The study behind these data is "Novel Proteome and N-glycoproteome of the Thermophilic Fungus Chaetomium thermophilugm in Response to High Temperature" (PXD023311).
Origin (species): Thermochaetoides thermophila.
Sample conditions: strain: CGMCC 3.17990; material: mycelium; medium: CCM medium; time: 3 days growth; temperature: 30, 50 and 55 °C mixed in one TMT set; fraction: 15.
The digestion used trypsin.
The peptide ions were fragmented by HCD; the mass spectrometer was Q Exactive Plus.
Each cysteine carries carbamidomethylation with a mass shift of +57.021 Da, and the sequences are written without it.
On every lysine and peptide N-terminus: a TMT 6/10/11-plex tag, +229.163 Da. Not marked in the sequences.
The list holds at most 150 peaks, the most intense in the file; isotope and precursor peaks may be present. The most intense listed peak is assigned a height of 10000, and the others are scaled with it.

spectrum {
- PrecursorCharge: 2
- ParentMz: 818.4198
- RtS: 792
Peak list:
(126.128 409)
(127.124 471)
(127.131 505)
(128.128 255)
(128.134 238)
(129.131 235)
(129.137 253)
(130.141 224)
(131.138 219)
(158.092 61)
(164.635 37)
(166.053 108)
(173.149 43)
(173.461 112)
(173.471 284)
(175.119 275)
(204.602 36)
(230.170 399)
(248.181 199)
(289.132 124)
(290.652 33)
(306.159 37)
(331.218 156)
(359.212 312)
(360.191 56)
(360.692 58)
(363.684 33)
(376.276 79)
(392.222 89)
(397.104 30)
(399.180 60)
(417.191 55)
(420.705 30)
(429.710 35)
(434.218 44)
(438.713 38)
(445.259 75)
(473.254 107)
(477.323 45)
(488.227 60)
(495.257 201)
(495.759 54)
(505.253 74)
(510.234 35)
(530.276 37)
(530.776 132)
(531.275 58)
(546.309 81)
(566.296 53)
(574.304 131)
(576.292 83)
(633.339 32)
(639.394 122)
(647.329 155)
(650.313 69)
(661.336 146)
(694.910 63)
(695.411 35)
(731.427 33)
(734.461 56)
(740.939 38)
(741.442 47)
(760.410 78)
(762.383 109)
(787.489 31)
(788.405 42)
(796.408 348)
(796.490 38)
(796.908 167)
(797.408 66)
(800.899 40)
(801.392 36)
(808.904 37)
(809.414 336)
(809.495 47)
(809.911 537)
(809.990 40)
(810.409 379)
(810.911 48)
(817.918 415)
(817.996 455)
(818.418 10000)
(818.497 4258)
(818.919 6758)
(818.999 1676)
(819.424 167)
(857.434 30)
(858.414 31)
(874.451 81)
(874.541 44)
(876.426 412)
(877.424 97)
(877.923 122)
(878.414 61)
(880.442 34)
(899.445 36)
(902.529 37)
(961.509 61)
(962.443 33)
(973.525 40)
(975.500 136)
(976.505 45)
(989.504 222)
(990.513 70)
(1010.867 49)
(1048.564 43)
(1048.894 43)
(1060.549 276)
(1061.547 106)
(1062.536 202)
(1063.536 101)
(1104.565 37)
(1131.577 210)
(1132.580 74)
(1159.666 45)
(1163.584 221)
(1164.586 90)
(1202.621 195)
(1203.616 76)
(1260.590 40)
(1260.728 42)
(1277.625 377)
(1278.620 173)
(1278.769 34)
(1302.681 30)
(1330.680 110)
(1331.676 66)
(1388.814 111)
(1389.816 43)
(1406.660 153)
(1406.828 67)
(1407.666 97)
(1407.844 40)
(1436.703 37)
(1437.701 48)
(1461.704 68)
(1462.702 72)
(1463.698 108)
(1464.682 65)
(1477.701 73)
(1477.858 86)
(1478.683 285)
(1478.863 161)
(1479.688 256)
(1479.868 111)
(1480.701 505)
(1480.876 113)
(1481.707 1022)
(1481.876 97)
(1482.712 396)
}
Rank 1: ENTSTNIAAAQMR
Probability correct: 0.99
Modifications: only the fixed ones
Formula: C63[13C]4H115N20[15N]O24S
Precursor error: +0.1 ppm
Species: Chaetomium thermophilum
Measured neutral mass: 1634.825 Da
Peptide ends: one end was not made by the enzyme
Order not fixed by the main ion series: none
Assignments:
y1	175.119
y2	306.159
y3	434.218
y4	505.253
y5	576.292
y6	647.329
y7	760.410
y8	874.451
y9	975.500
y10	1062.536
y11	1163.584
y12	1277.625
b1	359.212
b2	473.254
b3	574.304
b4	661.336
b5	762.383
b6	876.426
b7	989.504
b8	1060.549
b9	1131.577
b10	1202.621
b11	1330.680
y1-NH3	158.092
y2-NH3	289.132
y3-NH3	417.191
y4-NH3	488.227
y8-NH3	857.434
y12-NH3	1260.590
b6-H2O	858.414
a1	331.218
a2	445.259
a3	546.309
a4	633.339
a7	961.509
a11	1302.681
precursor-H2O++	809.414
precursor-NH3++	809.911
precursor++	818.418
intact tag	230.170
reporter	126.128
reporter	127.124
reporter	127.131
reporter	128.128
reporter	128.134
reporter	129.131
reporter	129.137
reporter	130.141
reporter	131.138
precursor-NH3++ 13C	810.409
precursor-NH3++ 13C2	810.911
precursor++ 13C	818.919
precursor++ 13C2	819.424
b6 13C	877.424
y9 13C	976.505
b7 13C	990.513
b8 13C	1061.547
y10 13C	1063.536
b9 13C	1132.580
y11 13C	1164.586
b10 13C	1203.616
y12 13C	1278.620
b11 13C	1331.676